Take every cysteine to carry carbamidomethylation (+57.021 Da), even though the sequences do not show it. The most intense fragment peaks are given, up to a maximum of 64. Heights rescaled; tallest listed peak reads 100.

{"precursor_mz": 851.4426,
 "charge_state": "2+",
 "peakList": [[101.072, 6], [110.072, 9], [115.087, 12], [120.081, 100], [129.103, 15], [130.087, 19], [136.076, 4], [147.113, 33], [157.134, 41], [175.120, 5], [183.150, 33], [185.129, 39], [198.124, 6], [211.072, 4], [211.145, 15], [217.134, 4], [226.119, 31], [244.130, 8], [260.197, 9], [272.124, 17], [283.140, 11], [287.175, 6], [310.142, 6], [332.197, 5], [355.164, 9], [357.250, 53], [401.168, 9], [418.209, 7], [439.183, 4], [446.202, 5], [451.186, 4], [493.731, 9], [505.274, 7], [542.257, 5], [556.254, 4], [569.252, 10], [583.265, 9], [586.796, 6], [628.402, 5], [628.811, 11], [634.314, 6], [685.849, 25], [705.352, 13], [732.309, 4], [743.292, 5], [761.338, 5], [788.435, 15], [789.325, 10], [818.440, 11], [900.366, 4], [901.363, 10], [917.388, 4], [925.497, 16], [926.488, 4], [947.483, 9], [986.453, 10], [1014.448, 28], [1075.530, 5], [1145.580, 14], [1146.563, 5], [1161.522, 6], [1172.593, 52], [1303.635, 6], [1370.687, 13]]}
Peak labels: y_1 = 147.113; y_2 = 260.197; y_3 = 357.250; y_6 = 628.402; y_7 = 788.435; y_8 = 925.497; y_10 = 1145.580; y_12 = 1370.687; y_12++ = 685.849; b_2 = 185.129; b_3 = 332.197; y_1-H2O = 129.103; y_1-NH3 = 130.087; y_11-NH3++ = 628.811; a_2 = 157.134; int(LP-CO) = 183.150; int(PQ-CO) = 198.124; int(LP) = 211.145; int(PQ) = 226.119; int(PQG) = 283.140; int(PQGY) = 446.202; int(PQGYH) = 583.265; int(PQGYHC) = 743.292; Q immonium = 101.072; H immonium = 110.072; F immonium = 120.081; Y immonium = 136.076
Putative peptide: ALFPQGYHCTGLPIK
Probability correct: 99%
Molecular formula: C79H120N20O20S
Precursor mass error: -0.1 ppm
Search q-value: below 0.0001
From protein: Leucine--tRNA ligase, cytoplasmic (leu-6, P10857)
Residues: 115-129
Protein's organism: Neurospora crassa
Measured neutral mass: 1700.871 Da

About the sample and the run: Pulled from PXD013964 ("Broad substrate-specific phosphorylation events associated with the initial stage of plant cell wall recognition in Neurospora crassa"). The sample material stems from Neurospora crassa. The study asks how Neurospora crassa changes protein phosphorylation in the first minutes after sensing plant cell wall-related sugars. Sucrose-grown wild-type mycelium was starved briefly, then shifted for 2 min to D-galacturonic acid plus L-rhamnose, D-glucose, D-xylose, cellobiose or glucomannodextrins, or kept for 1 h without carbon, with 4 biological replicates. Global proteome and IMAC-enriched phosphoproteome were measured label-free. Sample details: strain: FGSC 2489; genotype: wild type; medium: Vogel's salts, pre-grown on 2% sucrose; treatment: cellobiose; dose: 0.5%; time: 2 minute. Digest: trypsin. Acquired on Q Exactive.